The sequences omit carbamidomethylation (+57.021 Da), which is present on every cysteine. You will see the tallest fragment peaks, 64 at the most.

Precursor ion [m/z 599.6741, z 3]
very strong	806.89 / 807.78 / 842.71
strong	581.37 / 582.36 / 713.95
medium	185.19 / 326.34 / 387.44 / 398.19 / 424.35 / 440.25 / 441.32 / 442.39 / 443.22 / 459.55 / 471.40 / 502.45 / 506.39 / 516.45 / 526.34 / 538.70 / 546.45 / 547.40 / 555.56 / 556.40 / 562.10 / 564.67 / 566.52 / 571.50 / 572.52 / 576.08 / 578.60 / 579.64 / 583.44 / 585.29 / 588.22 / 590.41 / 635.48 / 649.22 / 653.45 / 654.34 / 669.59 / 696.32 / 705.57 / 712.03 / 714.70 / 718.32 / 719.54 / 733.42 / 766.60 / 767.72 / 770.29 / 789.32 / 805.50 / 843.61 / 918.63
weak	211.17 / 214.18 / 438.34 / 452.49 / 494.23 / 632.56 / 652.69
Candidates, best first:
- IAWYLRDLISKYQK [near certain]
Mods: none
Chemical formula: C86H133N21O21
Precursor error: +1.1 ppm
Intensity explained: 28%
Cleavages seen: 10 of 13
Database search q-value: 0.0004
Observed mass: 1796.000 Da
Fragment assignments:
y12^2	806.89
y13^2	842.71
y11^2	713.95
y5	653.45
y7^2	440.25
y6	766.60
y9^2	576.08
b2	185.19
b7	918.63
y4	566.52
b8^2	516.45
y6+i	767.72
y10^2	632.56
y3	438.34

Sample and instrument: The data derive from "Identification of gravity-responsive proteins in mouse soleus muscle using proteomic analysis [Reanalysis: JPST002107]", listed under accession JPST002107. Species of origin: Mus musculus. Experimental condition: strain: C57BL/6J; material: soleus muscle; treatment: spaceflight. The protease here was trypsin. For these measurements the instrument was LTQ Orbitrap Elite. Low-resolution MS/MS; allow 0.5 m/z on fragment masses.